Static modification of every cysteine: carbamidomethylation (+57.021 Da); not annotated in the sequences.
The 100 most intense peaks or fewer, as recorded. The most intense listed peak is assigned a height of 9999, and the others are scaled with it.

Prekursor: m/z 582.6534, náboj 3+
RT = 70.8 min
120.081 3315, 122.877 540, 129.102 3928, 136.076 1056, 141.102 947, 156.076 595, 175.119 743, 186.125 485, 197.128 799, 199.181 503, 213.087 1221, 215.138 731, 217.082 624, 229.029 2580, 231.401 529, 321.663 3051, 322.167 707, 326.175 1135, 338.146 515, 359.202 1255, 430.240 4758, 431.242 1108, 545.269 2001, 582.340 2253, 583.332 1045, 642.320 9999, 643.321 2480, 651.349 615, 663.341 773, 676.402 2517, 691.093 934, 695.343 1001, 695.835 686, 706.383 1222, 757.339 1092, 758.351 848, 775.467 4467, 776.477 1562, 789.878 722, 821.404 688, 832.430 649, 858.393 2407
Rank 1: GKLYTLVLTDPDAPSR
Confidence in the match: 0.85
Other candidates: none close
Modifications: none | Chemical formula: C78H128N20O25 | Monoisotopic mass: 1744.9359 Da | Explained intensity: 64% | Cleavages seen: 10 of 15 | Observed mass: 1744.938 Da
What each peak is: 136.08 imm Y, 141.10 b3-H2O++, 175.12 y1, 186.13 b2, 197.13 internal-TL-H2O, 213.09 internal-DP, 215.14 internal-TL, 217.08 internal-TD, 321.66 y6++, 322.17 y6++ isotope, 359.20 y3, 430.24 y4, 431.24 y4 isotope, 545.27 y5, 642.32 y6, 643.32 y6 isotope, 676.40 b6, 757.34 y7, 775.47 b7, 776.48 b7 isotope, 858.39 y8

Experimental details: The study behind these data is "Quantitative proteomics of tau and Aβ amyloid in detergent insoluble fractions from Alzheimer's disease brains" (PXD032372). The sample originates from Homo sapiens. Sample details: material: frontal cortex; clinical group: Alzheimer's disease. Protease used: Lys-N. Run on Orbitrap Eclipse, fragmented with HCD.